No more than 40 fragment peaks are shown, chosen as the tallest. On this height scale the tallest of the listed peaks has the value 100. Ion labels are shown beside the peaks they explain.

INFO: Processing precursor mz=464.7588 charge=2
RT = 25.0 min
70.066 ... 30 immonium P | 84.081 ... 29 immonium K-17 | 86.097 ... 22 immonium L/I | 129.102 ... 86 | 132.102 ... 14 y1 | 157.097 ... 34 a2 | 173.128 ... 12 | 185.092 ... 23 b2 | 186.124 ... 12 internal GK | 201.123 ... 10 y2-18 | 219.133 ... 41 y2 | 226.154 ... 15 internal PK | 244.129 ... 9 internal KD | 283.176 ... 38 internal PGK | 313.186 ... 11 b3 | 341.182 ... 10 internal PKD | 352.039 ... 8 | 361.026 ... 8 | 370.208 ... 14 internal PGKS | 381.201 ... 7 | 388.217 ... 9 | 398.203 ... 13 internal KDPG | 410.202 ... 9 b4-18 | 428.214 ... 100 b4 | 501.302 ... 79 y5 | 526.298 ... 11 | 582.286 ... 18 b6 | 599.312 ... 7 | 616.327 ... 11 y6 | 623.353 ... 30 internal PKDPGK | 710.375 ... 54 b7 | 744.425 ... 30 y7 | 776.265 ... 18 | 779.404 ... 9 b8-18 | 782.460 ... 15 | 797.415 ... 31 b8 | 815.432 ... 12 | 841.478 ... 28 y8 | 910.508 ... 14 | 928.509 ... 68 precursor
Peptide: SPKDPGKSL
Probability correct: 99%
Alternative assignments: none in contention
Mods: none
Calculated mass: 927.5025 Da
Precursor mass error: +0.5 ppm
Intensity explained: 79%
Bonds covered: 7 of 8
Protein: TBC1 domain family member 25 (TBC1D25, Q3MII6)
Organism: Homo sapiens
Measured neutral mass: 927.503 Da
Residues whose order the peaks leave open: P5-G6

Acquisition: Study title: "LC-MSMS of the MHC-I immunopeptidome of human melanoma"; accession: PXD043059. The analysed material came from Homo sapiens. Sample details: extract: MHC class I immunoprecipitated peptides. Take into account that no protease digestion was applied to these peptides. Mass spectrometer: orbitrap.